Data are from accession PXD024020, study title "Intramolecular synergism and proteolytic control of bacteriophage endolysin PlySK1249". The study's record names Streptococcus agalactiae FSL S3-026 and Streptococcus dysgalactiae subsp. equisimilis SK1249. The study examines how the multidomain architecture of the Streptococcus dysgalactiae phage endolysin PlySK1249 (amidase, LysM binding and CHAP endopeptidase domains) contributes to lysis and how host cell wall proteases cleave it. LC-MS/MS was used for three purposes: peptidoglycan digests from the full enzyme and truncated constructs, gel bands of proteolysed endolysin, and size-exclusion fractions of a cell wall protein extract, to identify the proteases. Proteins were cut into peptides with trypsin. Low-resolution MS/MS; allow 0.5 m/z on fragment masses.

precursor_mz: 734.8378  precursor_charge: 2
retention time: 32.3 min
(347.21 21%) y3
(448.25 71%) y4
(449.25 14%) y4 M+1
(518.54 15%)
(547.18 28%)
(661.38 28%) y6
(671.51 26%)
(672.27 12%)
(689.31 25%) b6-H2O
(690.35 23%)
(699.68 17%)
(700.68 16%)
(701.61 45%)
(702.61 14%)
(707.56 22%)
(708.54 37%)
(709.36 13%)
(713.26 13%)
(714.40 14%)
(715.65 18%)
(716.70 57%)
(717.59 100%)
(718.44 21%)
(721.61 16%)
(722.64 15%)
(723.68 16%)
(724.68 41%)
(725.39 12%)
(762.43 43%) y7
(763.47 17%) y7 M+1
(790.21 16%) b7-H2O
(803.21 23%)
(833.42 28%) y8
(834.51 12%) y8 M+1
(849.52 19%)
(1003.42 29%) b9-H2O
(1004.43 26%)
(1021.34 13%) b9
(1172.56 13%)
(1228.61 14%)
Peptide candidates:
1. EYDNNATNVTTAR, probability 99%
Chemical formula: C59H93N19O25
Calculated mass: 1467.6590 Da
Backbone bonds with an ion: 5 of 12
Stretches of unproven order: E1-N5, N8-V9, T11-R13